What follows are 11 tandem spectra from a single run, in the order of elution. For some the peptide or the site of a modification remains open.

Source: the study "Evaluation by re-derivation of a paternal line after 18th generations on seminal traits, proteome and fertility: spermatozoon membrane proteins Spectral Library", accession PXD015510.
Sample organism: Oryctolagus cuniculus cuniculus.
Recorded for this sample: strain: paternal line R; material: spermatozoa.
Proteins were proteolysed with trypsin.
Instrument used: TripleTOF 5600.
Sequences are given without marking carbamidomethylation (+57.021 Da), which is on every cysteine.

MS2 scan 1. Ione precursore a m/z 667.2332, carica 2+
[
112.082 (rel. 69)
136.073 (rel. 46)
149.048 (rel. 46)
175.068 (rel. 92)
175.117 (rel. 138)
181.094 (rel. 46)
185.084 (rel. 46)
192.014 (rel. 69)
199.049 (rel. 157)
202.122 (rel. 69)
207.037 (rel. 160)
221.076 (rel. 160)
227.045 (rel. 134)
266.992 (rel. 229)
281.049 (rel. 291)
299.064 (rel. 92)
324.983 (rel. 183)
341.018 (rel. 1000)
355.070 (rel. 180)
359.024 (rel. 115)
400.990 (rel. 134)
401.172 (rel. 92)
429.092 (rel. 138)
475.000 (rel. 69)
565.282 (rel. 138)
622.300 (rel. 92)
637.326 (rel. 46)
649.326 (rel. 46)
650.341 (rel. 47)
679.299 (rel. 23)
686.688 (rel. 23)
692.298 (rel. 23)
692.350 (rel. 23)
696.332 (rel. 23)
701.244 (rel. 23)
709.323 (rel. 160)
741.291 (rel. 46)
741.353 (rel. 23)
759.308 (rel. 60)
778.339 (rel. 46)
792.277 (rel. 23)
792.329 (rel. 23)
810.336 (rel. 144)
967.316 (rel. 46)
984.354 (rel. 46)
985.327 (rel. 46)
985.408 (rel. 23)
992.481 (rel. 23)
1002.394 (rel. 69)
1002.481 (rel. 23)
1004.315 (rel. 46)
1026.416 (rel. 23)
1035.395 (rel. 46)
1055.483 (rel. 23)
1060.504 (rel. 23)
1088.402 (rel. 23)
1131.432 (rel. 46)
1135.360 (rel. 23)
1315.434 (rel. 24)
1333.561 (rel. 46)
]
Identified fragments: no ion series assigned
Call: unidentified
Neutral mass: 1332.452 Da

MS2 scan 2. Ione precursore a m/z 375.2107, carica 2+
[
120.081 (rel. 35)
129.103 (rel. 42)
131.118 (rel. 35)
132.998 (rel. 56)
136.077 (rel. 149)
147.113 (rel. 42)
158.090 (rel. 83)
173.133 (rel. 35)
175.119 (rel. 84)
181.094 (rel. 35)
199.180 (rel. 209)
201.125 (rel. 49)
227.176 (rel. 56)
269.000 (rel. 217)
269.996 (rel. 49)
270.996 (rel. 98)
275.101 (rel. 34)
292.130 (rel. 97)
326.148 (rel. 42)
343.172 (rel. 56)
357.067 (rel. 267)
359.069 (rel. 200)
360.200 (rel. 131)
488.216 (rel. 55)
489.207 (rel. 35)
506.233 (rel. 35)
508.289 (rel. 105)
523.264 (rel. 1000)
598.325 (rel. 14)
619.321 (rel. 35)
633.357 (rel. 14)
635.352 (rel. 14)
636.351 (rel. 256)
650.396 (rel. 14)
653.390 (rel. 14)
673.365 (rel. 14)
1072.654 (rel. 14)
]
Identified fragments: no ion series assigned
Call: unassigned
Neutral mass: 748.407 Da

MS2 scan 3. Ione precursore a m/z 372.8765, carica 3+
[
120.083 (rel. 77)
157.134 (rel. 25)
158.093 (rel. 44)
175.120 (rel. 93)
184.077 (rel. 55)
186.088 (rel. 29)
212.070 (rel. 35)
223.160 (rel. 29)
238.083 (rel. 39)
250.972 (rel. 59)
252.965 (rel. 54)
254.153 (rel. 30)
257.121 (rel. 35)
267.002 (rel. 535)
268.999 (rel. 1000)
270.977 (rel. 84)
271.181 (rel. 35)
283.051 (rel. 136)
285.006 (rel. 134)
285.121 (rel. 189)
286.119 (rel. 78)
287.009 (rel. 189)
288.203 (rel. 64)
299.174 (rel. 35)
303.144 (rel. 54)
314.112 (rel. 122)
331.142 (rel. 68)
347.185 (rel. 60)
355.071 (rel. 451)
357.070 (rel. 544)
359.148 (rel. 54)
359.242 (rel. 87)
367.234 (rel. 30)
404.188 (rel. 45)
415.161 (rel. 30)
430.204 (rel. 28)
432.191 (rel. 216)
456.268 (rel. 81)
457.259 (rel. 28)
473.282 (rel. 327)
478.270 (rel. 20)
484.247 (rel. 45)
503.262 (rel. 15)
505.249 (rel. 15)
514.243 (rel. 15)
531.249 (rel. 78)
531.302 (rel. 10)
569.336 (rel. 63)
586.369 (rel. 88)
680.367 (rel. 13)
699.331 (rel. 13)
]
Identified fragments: no ion series assigned
Call: none found
Neutral mass: 1115.608 Da

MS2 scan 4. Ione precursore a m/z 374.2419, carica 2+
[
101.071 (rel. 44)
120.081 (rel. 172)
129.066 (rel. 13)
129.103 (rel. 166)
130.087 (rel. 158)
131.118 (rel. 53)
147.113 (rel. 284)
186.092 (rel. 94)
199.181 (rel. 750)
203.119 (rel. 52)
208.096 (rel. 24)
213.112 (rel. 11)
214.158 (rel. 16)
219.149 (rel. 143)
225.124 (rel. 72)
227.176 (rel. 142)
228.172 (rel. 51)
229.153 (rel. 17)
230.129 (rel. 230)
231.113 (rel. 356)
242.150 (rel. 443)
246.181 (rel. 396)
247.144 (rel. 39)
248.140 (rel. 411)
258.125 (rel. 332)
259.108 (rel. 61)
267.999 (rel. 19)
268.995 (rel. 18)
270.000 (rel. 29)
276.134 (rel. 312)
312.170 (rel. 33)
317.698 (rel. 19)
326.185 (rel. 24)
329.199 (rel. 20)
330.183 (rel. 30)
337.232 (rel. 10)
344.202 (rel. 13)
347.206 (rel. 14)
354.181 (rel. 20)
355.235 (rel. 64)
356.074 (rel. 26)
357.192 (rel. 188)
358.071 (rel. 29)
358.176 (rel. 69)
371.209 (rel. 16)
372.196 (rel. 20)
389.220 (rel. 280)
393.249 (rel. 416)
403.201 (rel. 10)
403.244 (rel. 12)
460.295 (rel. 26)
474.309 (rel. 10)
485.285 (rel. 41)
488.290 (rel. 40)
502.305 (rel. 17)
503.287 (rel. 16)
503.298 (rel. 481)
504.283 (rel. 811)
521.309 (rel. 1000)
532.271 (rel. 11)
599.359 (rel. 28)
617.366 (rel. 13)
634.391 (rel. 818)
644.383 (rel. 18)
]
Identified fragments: no ion series assigned
Call: none found
Neutral mass: 746.469 Da

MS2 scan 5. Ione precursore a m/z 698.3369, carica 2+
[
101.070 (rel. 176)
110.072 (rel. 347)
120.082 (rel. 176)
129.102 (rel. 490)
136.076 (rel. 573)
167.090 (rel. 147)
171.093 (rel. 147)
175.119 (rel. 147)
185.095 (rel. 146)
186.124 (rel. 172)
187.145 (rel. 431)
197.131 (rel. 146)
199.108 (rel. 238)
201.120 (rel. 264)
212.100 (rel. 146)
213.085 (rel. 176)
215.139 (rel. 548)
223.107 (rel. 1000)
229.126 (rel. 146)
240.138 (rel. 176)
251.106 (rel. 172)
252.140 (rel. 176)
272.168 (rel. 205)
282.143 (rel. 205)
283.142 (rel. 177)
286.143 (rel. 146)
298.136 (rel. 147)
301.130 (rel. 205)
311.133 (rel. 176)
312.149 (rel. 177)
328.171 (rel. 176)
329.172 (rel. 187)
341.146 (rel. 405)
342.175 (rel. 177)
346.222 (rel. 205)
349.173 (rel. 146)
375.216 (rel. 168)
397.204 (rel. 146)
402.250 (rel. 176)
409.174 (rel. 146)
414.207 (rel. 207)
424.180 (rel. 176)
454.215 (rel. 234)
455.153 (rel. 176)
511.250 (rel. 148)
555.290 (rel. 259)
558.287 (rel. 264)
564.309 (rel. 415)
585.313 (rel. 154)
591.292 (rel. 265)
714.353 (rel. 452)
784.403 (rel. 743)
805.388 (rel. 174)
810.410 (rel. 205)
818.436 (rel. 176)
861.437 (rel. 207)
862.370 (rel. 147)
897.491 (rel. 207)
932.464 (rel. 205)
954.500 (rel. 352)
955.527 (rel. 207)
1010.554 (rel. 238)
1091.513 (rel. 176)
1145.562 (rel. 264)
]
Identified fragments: no ion series assigned
Call: unidentified
Neutral mass: 1394.659 Da

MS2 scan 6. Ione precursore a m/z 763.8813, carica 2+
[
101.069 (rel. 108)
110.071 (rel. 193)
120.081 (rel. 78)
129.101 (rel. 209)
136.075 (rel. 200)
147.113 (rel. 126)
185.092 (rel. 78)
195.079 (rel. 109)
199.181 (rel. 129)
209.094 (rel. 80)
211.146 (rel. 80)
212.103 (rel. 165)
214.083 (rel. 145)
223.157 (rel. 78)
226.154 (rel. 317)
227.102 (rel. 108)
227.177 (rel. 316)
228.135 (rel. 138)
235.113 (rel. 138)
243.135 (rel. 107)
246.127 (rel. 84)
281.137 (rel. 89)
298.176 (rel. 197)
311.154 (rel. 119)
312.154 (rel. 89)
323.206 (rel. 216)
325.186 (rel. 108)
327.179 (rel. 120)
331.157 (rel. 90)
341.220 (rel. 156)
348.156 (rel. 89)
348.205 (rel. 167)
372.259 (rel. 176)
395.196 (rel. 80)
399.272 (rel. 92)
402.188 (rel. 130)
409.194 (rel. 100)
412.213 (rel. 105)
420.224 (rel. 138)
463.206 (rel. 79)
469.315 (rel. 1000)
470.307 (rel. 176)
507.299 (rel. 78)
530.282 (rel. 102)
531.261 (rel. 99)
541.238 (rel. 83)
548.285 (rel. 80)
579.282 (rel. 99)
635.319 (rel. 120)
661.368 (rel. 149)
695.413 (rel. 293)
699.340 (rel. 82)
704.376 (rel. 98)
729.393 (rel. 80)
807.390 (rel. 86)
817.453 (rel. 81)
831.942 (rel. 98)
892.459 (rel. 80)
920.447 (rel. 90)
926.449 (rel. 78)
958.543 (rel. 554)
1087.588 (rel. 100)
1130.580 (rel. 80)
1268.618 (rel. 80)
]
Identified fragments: 958.543 y8, 129.101 y1-18, 136.075 Y immonium, 661.368 y5, 214.083 b3-18, 420.224 y3, 147.113 y1, 101.069 Q immonium, 531.261 y4-17, 548.285 y4
Call: SSGSSYPSLLQCLK
Probability: 90%
Other possibilities: none
Modified residues: only the fixed ones
Bonds covered: 5 of 13
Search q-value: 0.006
Taxon: Sus scrofa
Neutral mass: 1525.748 Da

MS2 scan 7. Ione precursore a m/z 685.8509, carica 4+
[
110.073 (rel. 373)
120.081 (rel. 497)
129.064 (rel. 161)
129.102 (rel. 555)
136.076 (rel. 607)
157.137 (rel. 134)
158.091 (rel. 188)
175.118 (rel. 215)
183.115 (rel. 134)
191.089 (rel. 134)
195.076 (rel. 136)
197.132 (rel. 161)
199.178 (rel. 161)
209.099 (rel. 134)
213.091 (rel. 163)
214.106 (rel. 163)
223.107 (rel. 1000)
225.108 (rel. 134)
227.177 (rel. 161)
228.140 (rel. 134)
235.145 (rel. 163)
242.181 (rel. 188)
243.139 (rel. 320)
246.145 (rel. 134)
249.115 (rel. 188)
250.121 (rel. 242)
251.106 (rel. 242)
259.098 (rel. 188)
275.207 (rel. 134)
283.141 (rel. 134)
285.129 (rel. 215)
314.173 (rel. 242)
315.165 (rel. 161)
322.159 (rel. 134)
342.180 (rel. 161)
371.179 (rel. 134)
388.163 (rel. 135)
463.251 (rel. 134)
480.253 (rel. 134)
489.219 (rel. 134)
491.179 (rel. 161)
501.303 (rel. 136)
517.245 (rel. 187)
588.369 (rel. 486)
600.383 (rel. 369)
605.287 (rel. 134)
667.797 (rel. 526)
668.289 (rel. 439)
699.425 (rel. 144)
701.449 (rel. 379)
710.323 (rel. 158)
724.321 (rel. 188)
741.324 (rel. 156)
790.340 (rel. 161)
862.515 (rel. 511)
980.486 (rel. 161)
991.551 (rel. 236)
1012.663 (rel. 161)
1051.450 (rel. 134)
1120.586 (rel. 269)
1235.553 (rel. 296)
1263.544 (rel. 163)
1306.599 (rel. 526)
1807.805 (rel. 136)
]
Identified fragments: no ion series assigned
Call: unknown
Neutral mass: 2739.374 Da

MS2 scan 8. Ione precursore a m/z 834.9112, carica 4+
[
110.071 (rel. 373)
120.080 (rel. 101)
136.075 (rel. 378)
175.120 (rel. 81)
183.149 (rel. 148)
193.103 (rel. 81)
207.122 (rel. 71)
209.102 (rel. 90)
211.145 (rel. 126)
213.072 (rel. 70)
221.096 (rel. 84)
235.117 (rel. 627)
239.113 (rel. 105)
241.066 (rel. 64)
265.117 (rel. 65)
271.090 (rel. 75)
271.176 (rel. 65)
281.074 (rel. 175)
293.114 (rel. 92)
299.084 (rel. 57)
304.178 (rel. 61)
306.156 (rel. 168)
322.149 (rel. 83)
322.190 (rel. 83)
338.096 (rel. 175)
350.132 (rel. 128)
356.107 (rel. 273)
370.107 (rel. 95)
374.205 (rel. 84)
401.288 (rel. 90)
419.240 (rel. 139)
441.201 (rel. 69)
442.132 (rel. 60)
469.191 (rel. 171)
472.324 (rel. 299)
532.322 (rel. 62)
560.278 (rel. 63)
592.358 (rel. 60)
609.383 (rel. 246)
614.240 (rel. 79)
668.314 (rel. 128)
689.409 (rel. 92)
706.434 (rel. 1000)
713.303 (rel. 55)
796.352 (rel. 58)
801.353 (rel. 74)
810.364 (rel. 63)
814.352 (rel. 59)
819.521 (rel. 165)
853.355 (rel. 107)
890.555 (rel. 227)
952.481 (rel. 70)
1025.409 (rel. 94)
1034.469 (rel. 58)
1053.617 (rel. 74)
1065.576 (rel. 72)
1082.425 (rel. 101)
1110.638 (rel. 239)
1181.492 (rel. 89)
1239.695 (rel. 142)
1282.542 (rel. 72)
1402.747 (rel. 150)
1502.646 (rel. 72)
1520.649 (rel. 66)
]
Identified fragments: no ion series assigned
Call: unknown
Neutral mass: 3335.616 Da

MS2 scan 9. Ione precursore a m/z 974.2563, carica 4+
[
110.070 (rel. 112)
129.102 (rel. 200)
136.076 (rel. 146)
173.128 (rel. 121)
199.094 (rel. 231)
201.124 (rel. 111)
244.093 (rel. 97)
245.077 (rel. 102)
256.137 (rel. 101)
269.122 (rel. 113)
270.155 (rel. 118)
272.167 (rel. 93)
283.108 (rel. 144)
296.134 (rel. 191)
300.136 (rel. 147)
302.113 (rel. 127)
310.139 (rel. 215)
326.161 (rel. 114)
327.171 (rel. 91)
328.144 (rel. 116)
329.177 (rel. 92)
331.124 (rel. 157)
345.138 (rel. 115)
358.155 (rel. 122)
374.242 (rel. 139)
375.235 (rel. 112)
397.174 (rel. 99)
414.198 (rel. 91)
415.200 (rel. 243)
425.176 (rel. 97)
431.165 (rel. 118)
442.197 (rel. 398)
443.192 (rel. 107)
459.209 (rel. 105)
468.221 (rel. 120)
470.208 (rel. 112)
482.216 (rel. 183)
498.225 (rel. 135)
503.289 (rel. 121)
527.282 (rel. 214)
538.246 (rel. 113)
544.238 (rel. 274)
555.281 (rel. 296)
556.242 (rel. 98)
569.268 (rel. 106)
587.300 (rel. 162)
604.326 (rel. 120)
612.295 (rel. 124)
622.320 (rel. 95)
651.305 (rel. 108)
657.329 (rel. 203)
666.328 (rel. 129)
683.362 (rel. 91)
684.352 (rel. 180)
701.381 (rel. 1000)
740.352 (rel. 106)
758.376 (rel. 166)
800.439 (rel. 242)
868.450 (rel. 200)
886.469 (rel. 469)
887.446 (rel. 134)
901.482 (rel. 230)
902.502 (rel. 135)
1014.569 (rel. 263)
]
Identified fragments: no ion series assigned
Call: unknown
Neutral mass: 3892.996 Da

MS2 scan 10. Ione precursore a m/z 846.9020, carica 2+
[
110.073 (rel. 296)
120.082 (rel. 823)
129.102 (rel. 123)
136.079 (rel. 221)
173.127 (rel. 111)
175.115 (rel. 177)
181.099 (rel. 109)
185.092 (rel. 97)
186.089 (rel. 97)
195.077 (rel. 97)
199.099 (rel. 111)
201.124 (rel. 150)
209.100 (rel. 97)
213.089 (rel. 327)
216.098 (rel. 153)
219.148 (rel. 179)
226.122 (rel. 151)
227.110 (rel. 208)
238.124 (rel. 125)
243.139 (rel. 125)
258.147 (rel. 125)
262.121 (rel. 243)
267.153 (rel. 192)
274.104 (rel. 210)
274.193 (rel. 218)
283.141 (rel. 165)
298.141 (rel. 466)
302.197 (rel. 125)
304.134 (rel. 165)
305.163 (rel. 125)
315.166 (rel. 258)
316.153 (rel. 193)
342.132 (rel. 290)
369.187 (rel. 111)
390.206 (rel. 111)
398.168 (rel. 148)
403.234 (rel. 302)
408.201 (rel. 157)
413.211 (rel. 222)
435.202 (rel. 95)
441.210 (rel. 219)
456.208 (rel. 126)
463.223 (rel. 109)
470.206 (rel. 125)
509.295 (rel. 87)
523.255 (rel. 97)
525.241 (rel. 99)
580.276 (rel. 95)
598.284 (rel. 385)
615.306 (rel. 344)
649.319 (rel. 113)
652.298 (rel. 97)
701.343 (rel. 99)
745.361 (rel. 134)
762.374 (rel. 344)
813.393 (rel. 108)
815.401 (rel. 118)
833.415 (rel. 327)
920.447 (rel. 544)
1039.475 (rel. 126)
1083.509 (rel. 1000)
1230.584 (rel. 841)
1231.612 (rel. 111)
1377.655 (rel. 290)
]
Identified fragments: no ion series assigned
Call: no confident match
Neutral mass: 1691.789 Da

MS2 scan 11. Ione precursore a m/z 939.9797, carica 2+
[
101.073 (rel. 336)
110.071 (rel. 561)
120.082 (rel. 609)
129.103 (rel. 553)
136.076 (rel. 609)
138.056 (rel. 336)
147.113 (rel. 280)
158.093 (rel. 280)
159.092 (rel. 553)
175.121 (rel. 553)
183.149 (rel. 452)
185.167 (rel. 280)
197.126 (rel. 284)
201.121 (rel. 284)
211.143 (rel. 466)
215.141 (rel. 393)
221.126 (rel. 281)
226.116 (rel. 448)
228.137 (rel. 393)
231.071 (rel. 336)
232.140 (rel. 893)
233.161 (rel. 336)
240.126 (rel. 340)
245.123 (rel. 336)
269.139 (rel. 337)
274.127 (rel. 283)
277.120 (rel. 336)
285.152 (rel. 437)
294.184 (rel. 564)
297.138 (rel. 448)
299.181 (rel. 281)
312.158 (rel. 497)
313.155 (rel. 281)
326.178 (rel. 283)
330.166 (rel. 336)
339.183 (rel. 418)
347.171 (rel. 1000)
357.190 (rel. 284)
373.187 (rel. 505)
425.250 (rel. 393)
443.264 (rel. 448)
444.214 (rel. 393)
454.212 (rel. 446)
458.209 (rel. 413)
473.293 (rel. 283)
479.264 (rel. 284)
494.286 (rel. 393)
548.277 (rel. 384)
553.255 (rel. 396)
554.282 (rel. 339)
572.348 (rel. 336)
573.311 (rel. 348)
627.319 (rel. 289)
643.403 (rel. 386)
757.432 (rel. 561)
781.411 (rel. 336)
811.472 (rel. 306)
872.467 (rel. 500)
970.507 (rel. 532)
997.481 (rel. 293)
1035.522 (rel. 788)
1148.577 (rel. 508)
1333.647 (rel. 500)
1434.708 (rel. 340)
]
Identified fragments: no ion series assigned
Call: unidentified
Neutral mass: 1877.945 Da